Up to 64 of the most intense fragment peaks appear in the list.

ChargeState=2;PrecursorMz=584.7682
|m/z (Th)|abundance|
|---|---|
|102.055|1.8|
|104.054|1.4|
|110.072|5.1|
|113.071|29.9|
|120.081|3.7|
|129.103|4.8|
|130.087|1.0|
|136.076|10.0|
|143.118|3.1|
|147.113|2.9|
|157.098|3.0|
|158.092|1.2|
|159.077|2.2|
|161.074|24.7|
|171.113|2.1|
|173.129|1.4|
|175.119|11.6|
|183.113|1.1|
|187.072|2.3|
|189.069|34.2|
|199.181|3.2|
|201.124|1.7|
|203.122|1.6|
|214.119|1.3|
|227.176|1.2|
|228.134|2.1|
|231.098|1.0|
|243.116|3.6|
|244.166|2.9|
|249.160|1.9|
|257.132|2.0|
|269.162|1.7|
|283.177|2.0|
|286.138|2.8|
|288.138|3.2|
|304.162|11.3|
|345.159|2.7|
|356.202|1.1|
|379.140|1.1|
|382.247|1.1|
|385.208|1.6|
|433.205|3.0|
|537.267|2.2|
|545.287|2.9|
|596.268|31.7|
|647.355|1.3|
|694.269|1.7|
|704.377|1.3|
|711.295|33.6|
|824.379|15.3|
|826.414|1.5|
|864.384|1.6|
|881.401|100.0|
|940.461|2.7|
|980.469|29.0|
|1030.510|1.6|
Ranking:
- GMVGLDYEER	high
Mods: none; Elemental formula: C49H77N13O18S; Explained intensity: 78%; Cleavages seen: 8 of 9; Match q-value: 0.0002; Measured neutral mass: 1167.522 Da
Ions assigned:
y1 175.119
y2 304.162
y3 433.205
y4 596.268
y5 711.295
y6 824.379
y7 881.401
y8 980.469
b2 189.069
b3 288.138
b4 345.159
y1-NH3 158.092
y5-NH3 694.269
a2 161.074
int VG-CO 129.103
int GL-CO 143.118
int VG 157.098
int GL 171.113
int GLD 286.138
int VGLD 385.208
immonium E 102.055
immonium M 104.054
immonium Y 136.076

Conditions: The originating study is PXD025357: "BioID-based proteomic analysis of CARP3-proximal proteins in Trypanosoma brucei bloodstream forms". Organism: Trypanosoma brucei. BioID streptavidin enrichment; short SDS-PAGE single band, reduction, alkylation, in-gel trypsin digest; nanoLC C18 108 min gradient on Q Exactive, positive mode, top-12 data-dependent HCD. Recorded for this sample: material: cells; time: bloodstream form. Digestion: trypsin. Tandem mass spectra were obtained on Q Exactive. Multiply charged fragments may be listed at their singly charged m/z, since the data were charge-deconvoluted.